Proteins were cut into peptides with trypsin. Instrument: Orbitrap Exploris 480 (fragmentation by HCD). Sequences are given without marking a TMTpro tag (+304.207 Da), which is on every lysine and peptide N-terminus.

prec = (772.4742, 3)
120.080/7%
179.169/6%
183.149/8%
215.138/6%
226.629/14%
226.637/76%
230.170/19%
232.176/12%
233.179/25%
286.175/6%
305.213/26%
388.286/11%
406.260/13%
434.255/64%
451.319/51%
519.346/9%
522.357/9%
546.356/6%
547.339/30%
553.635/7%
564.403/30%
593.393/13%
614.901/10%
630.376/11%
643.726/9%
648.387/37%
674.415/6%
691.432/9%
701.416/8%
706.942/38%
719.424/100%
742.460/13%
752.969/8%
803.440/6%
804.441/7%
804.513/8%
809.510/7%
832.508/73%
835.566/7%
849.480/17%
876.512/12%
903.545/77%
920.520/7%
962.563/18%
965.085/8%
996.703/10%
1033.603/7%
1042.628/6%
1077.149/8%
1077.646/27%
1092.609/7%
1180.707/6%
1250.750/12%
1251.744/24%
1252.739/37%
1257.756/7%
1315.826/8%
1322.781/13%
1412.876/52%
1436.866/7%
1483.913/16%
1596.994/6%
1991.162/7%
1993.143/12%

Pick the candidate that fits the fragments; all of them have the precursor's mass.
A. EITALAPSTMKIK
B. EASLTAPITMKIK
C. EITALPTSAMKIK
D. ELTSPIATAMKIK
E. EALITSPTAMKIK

Answer: A
Number of matched b and y ions: 17 for A, 6 for B, 12 for C, 7 for D and 8 for E.

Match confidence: firm
Peak annotations: 719.424: b4; 903.545: b6; 832.508: b5; 434.255: b1; 1412.876: y7; 451.319: y1; 706.942: y7++; 648.387: b3; 564.403: y2; 547.339: b2; 305.213: tag ion; 962.563: int(PSTMKI); 849.480: int(PSTMK); 1483.913: y8; 406.260: a1; 742.460: y8++; 876.512: b11++; 630.376: b3-H2O; 996.703: y3; 614.901: y5++; 691.432: a4; 519.346: a2; 804.513: a5; 1315.826: y6; 701.416: b4-H2O; 215.138: int(IT); 286.175: int(ITA); 1596.994: y9